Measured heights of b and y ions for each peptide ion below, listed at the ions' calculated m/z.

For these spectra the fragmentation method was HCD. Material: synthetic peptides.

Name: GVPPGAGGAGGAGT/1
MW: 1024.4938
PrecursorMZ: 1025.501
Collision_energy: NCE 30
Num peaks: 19
157.097 1 b2+
254.150 1 b3+
351.203 1 b4+
362.167 1 y5+
433.204 1 y6+
479.261 1 b6+
490.226 1 y7+
536.283 1 b7+
547.247 2 y8+
593.304 1 b8+
618.284 1 y9+
664.341 2 b9+
675.306 2 y10+
721.363 1 b10+
772.358 10 y11+
778.384 1 b11+
849.421 2 b12+
869.411 100 y12+
906.443 1 b13+

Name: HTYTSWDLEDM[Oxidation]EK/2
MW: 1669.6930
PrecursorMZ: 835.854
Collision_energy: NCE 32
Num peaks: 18
147.113 15 y1+
239.114 100 b2+
276.155 10 y2+
402.177 12 b3+
423.191 21 y3+
538.218 16 y4+
667.260 14 y5+
780.344 19 y6+
891.363 15 b7+
895.371 16 y7+
1004.447 7 b8+
1081.451 8 y8+
1133.490 7 b9+
1168.483 15 y9+
1248.517 9 b10+
1269.530 14 y10+
1432.594 23 y11+
1533.641 14 y12+

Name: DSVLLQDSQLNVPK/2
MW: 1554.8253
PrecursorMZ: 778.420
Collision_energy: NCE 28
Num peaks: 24
147.113 9 y1+
203.066 8 b2+
244.166 100 y2+
302.135 69 b3+
343.234 14 y3+
415.219 62 b4+
457.277 12 y4+
514.772 5 y9++
528.303 18 b5+
570.361 8 y5+
571.314 6 y10++
627.856 6 y11++
656.361 5 b6+
698.420 5 y6+
771.388 2 b7+
785.452 21 y7+
858.420 2 b8+
900.479 52 y8+
986.479 2 b9+
1028.537 87 y9+
1099.563 4 b10+
1141.621 59 y10+
1254.705 16 y11+
1312.674 15 b12+

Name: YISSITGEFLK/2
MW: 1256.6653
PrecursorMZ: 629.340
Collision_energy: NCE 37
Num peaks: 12
147.113 63 y1+
260.197 56 y2+
277.155 47 b2+
364.187 7 b3+
407.265 42 y3+
536.308 11 y4+
593.329 34 y5+
694.377 69 y6+
807.461 18 y7+
894.493 24 y8+
981.525 100 y9+
1094.609 4 y10+

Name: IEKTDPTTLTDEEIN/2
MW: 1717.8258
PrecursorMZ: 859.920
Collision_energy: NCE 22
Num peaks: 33
133.061 17 y1+
243.134 11 b2+
246.145 39 y2+
371.229 5 b3+
375.187 6 y3+
472.277 5 b4+
500.271 1 b9++
504.230 5 y4+
587.304 45 b5+
608.309 3 b11++
619.257 9 y5+
672.830 13 b12++
684.356 3 b6+
720.305 29 y6+
737.351 95 b13++
738.857 5 y13++
785.404 31 b7+
793.893 100 b14++
803.378 4 y14++
833.389 17 y7+
886.452 21 b8+
934.436 9 y8+
999.536 39 b9+
1035.484 1 y9+
1100.583 15 b10+
1132.537 24 y10+
1215.610 8 b11+
1247.564 2 y11+
1344.653 10 b12+
1348.611 3 y12+
1473.696 32 b13+
1476.706 4 y13+
1586.780 6 b14+

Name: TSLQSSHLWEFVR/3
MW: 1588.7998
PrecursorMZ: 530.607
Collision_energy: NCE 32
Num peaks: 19
175.119 22 y1+
189.087 48 b2+
274.187 5 y2+
302.171 2 b3+
421.256 21 y3+
493.764 33 y7++
537.280 14 y8++
550.298 38 y4+
580.796 64 y9++
644.825 46 y10++
701.367 80 y11++
736.378 100 y5+
741.353 6 b7+
744.883 48 y12++
849.462 55 y6+
986.521 16 y7+
1073.553 14 y8+
1160.585 30 y9+
1288.643 4 y10+

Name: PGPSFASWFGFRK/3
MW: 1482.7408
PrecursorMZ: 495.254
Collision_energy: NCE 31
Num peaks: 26
147.113 1 y1+
155.081 22 b2+
252.134 1 b3+
254.156 5 y4++
303.214 3 y2+
327.690 18 y5++
339.166 8 b4+
420.729 7 y6++
450.282 10 y3+
464.245 9 y7++
486.235 17 b5+
499.764 6 y8++
507.304 99 y4+
557.272 19 b6+
573.298 9 y9++
616.814 14 y10++
644.304 21 b7+
654.372 100 y5+
665.341 24 y11++
693.851 36 y12++
830.383 6 b8+
840.452 23 y6+
927.484 31 y7+
998.521 20 y8+
1145.589 6 y9+
1232.621 9 y10+

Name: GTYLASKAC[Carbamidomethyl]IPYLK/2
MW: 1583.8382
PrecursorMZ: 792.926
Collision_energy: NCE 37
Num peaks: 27
147.113 27 y1+
159.076 5 b2+
260.197 35 y2+
322.140 24 b3+
423.260 11 y3+
435.224 9 b4+
496.784 1 y8++
506.261 7 b5+
520.313 100 y4+
540.299 5 y9++
575.818 1 y10++
593.293 4 b6+
632.360 6 y11++
633.397 8 y5+
713.892 1 y12++
721.388 2 b7+
764.416 1 y13++
792.425 27 b8+
793.428 23 y6+
864.465 21 y7+
952.456 15 b9+
992.560 9 y8+
1065.540 12 b10+
1079.592 19 y9+
1150.629 19 y10+
1263.713 5 y11+
1325.656 1 b12+

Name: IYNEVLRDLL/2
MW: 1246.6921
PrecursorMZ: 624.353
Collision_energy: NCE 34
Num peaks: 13
132.102 6 y1+
245.186 2 y2+
277.155 15 b2+
391.198 5 b3+
516.314 12 y4+
520.240 3 b4+
629.398 26 y5+
728.466 30 y6+
857.509 24 y7+
971.552 100 y8+
1003.521 13 b8+
1116.605 3 b9+
1134.615 36 y9+